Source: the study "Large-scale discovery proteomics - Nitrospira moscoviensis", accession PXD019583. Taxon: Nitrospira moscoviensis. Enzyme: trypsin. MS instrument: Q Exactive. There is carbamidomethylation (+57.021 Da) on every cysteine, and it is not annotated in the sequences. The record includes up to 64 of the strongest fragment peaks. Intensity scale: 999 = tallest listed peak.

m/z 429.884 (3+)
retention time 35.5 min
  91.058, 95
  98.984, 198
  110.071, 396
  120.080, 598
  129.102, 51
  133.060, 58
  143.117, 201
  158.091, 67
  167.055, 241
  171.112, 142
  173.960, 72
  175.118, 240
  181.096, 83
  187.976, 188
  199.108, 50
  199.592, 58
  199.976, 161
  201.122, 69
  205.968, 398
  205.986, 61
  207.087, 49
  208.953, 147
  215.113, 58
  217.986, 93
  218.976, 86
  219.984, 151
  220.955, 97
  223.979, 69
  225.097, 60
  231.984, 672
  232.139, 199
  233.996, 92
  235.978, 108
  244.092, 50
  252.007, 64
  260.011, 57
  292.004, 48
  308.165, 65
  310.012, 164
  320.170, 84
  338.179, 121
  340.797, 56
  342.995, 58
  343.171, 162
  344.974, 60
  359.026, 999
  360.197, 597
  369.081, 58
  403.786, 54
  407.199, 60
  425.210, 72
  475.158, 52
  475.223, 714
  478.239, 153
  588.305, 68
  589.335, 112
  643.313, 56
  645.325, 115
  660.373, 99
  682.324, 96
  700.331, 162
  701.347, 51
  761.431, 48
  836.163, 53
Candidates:
* SLHSAFGLDQGR: secure
Explained intensity: 46%; Cleavages seen: 9 of 11; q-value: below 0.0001; Protein match: Aspartokinase (lysC, A0A0K2GIY5); Position in protein: 395-406; Measured neutral mass: 1286.630 Da; Order taken from the database: S1-L2, A5-F6
Explained peaks: 475.223 [y4], 120.080 [immonium F], 360.197 [y3], 110.071 [immonium H], 175.118 [y1], 143.117 [int(GL-CO)], 232.139 [y2], 700.331 [b7], 343.171 [y3-NH3], 478.239 [b5-H2O], 171.112 [int(GL)], 338.179 [b3], 645.325 [y6], 682.324 [b7-H2O], 320.170 [b3-H2O], 425.210 [b4], 201.122 [b2], 588.305 [y5], 158.091 [y1-NH3], 225.097 [int(HS)], 407.199 [b4-H2O], 215.113 [y2-NH3], 643.313 [b6], 244.092 [int(DQ)], 207.087 [int(HS-H2O)]